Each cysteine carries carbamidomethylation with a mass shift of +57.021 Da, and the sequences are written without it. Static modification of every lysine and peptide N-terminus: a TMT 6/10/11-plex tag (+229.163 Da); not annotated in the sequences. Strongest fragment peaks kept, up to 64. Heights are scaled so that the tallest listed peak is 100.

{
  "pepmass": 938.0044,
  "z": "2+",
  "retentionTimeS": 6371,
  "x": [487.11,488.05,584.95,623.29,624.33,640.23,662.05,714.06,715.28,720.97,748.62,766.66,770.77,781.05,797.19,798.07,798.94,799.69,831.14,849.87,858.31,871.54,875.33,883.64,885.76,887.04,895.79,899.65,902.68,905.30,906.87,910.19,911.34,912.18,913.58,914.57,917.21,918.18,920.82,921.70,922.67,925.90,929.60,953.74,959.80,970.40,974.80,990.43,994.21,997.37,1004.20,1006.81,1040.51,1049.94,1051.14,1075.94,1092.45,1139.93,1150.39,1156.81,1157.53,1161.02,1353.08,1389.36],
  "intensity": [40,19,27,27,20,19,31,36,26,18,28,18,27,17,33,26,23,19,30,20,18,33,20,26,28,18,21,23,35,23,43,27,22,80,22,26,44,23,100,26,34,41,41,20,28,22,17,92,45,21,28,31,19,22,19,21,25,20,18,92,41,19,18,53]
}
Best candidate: FFVFTGMTLDQALR
Match confidence: 0.90
Modified residues: only the fixed ones | Elemental formula: C85[13C]4H136N19[15N]O22S | Calculated mass: 1873.9963 Da | Precursor error: -1.1 ppm | Matched intensity: 7% | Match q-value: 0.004 | Source protein: PH and SEC7 domain-containing protein 1 (Psd, Q5DTT2) | Order not fixed by the main ion series: F1-V3, F4-T5, G6-D10, Q11-R14
Interpreted peaks:
487.11	y4
623.29	b3
871.54	b5
1004.20	y9

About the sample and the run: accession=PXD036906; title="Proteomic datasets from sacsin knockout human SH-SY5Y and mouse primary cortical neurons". Source organism: Mus musculus. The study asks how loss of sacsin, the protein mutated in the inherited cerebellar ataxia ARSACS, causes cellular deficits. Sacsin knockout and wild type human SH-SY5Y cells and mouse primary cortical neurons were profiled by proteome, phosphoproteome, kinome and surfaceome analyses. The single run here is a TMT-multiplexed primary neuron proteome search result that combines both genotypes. Digestion: trypsin. Fragmentation method: CID. MS2 resolution: low (0.5 m/z tolerance).